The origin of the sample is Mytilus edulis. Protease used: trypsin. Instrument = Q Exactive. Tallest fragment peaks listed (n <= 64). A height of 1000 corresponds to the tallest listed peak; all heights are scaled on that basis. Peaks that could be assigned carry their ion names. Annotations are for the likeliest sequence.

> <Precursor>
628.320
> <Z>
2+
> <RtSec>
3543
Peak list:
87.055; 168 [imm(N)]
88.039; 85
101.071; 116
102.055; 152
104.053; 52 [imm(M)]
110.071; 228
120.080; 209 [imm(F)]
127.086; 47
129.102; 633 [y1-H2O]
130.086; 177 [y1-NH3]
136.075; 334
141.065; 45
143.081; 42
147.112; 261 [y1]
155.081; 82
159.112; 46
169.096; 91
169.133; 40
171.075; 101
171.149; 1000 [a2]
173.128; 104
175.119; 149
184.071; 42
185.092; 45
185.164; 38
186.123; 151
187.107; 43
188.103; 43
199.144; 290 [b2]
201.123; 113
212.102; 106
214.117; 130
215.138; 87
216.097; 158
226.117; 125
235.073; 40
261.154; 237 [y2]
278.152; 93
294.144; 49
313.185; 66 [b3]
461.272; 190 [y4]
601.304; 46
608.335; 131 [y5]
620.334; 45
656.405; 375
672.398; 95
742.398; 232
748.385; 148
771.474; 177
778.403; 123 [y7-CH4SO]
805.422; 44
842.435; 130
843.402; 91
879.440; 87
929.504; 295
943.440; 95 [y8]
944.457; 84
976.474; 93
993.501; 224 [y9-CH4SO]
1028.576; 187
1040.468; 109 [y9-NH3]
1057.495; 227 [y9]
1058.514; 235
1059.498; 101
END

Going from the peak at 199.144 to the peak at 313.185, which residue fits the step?
Between the peaks lies a gap of 114.041, matching asparagine (N), for which the residue mass is 114.043.

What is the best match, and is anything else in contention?
VVNTSM(ox)FSINK
Est. probability: 99%

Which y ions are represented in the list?
y1, y2, y4, y5, y8 and y9.